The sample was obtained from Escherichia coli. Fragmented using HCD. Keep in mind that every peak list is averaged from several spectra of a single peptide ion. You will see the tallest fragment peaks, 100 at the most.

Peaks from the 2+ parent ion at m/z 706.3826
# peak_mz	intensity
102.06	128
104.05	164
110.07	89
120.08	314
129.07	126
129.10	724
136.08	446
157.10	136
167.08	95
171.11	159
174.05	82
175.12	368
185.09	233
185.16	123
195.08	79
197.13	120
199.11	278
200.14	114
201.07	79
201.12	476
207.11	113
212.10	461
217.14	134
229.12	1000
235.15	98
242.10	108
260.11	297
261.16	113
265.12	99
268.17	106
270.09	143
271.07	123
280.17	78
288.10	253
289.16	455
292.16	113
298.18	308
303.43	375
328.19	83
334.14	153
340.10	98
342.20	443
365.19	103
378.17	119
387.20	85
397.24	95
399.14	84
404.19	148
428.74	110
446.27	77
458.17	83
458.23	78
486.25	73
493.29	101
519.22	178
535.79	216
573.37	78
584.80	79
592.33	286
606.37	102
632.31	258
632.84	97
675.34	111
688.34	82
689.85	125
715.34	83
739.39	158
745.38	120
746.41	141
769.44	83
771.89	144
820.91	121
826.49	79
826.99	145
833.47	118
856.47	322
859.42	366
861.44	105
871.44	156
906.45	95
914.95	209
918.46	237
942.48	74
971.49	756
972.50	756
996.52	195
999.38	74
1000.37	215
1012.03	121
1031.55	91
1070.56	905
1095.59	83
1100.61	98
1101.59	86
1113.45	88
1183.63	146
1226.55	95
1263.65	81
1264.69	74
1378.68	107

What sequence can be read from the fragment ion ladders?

The precursor at m/z 706.3826 with charge 2+ has a neutral mass of 1410.751 Da.

Starting from water plus a proton (19.018), the y series reads from the C-terminus:
y1 175.12: +156.10 = R
y2 365.19: +190.07 = W(+3.99)
y3 493.29: +128.10 = K
y4 606.37: +113.08 = L/I
y5 769.44: +163.07 = Y
y6 856.47: +87.03 = S
y7 971.49: +115.02 = D
y8 1070.56: +99.07 = V
Remainder from the last y ion to MH+: 341.20 = residues left unassigned

b-ion series, N-terminus onward, starting at 1.007 (a proton):
b2 229.12: +228.11 = tentatively D + L/I, or E + V, or M + P, order unknown
b3 342.20: +113.08 = L/I

These singly charged ions give only part of the sequence: [228.11 Da]LVDSYLKW(+3.99)R. Mass does not tell L from I, so L stands for either.

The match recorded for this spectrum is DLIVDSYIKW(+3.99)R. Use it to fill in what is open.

228.11 Da is DL, whose residues add up to 228.111.
Total: 1410.751 Da calculated, 1410.751 Da from the precursor.

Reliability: near certain
Explained peaks: y1 175.12; y2 365.19; y3 493.29; y4 606.37; y5 769.44; y6 856.47; y6(2+) 428.74; y7 971.49; y7(2+) 486.25; y8 1070.56; y8(2+) 535.79; y9(2+) 592.33; b2 229.12; b3 342.20; a2 201.12; internal IVD 328.19; Imm-Y 136.08; y7 13C 972.50